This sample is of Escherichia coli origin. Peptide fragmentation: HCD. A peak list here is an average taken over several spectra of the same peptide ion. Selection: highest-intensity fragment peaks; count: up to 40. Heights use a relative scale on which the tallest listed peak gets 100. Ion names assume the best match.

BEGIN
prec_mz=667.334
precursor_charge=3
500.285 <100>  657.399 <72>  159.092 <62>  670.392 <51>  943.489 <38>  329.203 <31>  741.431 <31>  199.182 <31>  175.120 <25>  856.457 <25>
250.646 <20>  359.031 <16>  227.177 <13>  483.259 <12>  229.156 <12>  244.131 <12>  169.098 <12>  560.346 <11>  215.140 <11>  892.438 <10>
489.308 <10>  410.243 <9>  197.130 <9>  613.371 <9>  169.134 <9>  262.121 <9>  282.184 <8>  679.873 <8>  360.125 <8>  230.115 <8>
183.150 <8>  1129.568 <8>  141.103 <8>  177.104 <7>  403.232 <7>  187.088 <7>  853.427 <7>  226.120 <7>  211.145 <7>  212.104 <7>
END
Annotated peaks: 175.12 is y(1); 403.23 is y(3); 500.29 is y(4); 250.65 is y(4)²⁺; 613.37 is y(5); 670.39 is y(6); 741.43 is y(7); 856.46 is y(8); 943.49 is y(9); 1129.57 is y(10); 227.18 is b(2); 483.26 is y(4)-NH3; 853.43 is b(8)-H2O; 199.18 is a(2); 169.13 is int. PV-CO; 183.15 is int. LP-CO; 197.13 is int. PV; 211.15 is int. LP; 212.10 is int. QT-H2O; 230.12 is int. QT; 159.09 is Imm-W
Best candidate: LLDGGWQTWSDAGLPVER (confidence 99%)
Molecular formula: C90H134N24O28 | Calculated monoisotopic mass: 1998.9799 Da | Explained intensity: 64% | From protein: Thiosulfate sulfurtransferase YnjE (ynjE, P78067) | Position in protein: 253-270 | Order taken from the database: D3-T8, V16-E17